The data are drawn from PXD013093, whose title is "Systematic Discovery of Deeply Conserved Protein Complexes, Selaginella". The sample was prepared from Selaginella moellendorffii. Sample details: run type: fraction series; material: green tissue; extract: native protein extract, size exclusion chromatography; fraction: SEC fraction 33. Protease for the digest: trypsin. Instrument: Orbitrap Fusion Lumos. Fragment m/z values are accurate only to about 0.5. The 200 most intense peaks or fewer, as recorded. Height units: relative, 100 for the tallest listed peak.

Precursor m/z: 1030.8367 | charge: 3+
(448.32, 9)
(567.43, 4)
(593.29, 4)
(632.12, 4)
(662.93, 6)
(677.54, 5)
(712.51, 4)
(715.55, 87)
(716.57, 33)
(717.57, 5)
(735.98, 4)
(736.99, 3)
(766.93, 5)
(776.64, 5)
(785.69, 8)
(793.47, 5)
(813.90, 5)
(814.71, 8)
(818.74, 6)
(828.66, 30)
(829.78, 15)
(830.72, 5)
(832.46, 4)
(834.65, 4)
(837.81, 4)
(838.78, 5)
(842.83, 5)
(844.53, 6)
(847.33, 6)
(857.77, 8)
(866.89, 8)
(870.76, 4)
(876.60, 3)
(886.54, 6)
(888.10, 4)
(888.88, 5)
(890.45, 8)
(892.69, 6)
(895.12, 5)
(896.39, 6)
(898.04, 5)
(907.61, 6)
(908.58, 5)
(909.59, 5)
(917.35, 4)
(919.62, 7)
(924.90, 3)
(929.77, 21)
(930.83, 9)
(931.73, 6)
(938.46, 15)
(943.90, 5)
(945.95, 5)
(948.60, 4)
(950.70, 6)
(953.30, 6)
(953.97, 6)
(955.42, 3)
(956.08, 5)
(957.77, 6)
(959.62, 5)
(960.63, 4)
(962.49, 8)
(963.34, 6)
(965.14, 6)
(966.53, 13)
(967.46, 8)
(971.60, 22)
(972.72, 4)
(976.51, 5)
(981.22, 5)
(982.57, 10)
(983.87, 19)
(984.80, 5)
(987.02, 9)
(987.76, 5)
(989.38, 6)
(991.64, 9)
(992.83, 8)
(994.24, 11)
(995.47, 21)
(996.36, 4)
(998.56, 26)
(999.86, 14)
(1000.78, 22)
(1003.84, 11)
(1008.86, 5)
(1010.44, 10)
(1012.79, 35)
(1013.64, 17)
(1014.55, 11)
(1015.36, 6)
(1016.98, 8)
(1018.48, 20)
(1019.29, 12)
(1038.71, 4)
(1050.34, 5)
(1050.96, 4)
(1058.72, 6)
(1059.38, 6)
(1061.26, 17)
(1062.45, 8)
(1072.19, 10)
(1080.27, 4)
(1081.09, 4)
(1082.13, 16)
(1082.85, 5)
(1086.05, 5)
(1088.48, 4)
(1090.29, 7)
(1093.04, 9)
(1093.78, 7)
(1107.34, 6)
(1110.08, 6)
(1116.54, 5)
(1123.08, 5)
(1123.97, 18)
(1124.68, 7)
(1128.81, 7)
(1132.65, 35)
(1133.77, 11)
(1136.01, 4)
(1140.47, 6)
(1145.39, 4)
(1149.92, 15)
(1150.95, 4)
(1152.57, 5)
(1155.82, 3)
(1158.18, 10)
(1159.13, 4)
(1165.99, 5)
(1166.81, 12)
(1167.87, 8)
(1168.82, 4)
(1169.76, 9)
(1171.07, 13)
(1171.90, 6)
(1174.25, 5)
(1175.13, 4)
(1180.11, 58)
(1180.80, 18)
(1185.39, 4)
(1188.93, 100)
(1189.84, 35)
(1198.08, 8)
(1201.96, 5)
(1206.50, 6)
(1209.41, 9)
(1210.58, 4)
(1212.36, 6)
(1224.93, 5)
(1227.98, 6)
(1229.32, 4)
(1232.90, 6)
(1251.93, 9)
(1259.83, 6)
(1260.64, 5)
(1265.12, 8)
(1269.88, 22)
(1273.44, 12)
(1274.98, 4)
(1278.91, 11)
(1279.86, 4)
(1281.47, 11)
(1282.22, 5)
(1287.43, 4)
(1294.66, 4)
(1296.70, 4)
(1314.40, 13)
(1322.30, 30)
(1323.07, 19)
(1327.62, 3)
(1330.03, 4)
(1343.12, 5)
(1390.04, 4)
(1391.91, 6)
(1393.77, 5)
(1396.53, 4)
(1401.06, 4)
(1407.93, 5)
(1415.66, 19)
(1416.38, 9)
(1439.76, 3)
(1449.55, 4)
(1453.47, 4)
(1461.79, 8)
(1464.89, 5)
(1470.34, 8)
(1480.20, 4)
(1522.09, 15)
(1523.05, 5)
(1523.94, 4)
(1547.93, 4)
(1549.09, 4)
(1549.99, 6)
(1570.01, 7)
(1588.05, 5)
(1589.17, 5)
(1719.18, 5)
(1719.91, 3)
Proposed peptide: NLHSVESAGAAYGAAAVGGEEGYTLPAVWSR (confidence 90%)
Mods: none | Molecular formula: C136H204N38O45 | Error: +1.3 ppm | Bond coverage: 10 of 30 | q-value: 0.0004 | Observed mass: 3089.488 Da | Residues whose order the peaks leave open: N1-A10, A11-V17, G19-E20, G22-Y23, P26-V28, S30-R31
Assigned peaks: y3 = 448.32; y6 = 715.55; y6 M+1 = 716.57; y7 = 828.66; y7 M+1 = 829.78; y8 = 929.77; y8 M+1 = 930.83; b10 = 966.53; b10 M+1 = 967.46; b21^2 = 971.60; y10 = 1149.92; y10 M+1 = 1150.95; b25^2 = 1188.93; y11 = 1278.91; y11 M+1 = 1279.86; b28^2 = 1322.30; b29^2 = 1415.66; y13 = 1464.89; y14 = 1522.09; y14 M+1 = 1523.05